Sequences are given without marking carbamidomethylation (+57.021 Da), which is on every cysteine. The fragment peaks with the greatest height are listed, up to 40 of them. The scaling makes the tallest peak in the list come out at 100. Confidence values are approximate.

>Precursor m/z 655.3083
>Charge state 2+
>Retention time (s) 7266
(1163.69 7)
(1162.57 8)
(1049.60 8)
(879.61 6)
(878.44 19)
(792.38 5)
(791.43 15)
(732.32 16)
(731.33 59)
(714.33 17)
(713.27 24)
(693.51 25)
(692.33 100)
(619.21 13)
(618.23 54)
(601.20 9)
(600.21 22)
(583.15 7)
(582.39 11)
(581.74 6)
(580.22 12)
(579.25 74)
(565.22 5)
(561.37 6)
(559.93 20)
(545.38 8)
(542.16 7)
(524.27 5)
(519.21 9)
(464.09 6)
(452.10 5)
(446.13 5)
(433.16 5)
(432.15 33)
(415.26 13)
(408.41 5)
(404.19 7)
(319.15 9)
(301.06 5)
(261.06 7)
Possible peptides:
* GQDMSVIGNFLE [0.99]
Formula: C56H88N14O20S
Mass error: +0.0 ppm
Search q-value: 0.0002
From protein: Alpha-amylase 1 (aah1, O74922)
Organism: Schizosaccharomyces pombe
Residues whose order the peaks leave open: G1-D3, G8-F10
Fragment annotation: 261.06 is y2, 579.25 is y5, 692.33 is y6, 791.43 is y7, 878.44 is y8, 301.06 is b3, 432.15 is b4, 519.21 is b5, 618.23 is b6, 731.33 is b7, 1049.60 is b10, 1162.57 is b11, 561.37 is y5-H2O, 415.26 is b4-NH3, 600.21 is b6-H2O, 713.27 is b7-H2O, 404.19 is a4, 433.16 is b4 iso1, 580.22 is y5 iso1, 619.21 is b6 iso1, 693.51 is y6 iso1, 732.32 is b7 iso1, 792.38 is y7 iso1, 879.61 is y8 iso1, 1163.69 is b11 iso1

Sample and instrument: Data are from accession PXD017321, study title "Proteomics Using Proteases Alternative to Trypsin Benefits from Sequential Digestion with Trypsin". Taxonomy: Schizosaccharomyces pombe OY26. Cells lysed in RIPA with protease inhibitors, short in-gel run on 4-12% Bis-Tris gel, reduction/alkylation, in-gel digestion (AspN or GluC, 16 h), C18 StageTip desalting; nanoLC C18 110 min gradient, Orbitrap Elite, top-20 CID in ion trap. The peptides result from digestion with Glu-C. For these measurements the instrument was LTQ Orbitrap Elite and fragmentation was done by CID. Fragment m/z values are accurate only to about 0.5.